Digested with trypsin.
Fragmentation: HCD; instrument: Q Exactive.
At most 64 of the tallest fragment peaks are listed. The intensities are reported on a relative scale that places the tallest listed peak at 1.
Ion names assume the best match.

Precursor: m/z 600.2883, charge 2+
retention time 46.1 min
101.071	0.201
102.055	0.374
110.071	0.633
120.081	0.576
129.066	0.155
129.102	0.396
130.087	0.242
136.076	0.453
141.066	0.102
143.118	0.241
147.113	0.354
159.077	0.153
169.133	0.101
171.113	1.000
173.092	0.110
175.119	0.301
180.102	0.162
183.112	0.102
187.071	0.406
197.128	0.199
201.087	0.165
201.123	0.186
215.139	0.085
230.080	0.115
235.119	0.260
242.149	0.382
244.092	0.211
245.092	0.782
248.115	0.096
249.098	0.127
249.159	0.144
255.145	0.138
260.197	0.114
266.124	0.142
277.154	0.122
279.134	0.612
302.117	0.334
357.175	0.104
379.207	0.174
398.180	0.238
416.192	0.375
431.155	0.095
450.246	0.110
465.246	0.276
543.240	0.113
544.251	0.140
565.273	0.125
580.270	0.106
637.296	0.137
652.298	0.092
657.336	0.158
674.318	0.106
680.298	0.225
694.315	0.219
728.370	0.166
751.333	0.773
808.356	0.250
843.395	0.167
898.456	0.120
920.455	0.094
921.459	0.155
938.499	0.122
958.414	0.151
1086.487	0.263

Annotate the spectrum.
y(2) +PY (279.134); y(3) +H (416.192); y(4) +Q (544.251); y(5) +L (657.336); y(6) +A (728.370); y(7) +D (843.395); y(8) +D (958.414); y(10) +GA (1086.487); b(2) +LG (171.113); b(3) +A (242.149); b(4) +D (357.175); b(6) +DA (543.240); y(3)-H2O (398.180); a(2) (143.118); GAD internal (244.092); LQH internal (379.207); ALQH internal (450.246); immonium Q (101.071); immonium H (110.071); immonium Y (136.076)

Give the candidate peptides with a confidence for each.
LGADDALQHPY
Estimated probability: 0.99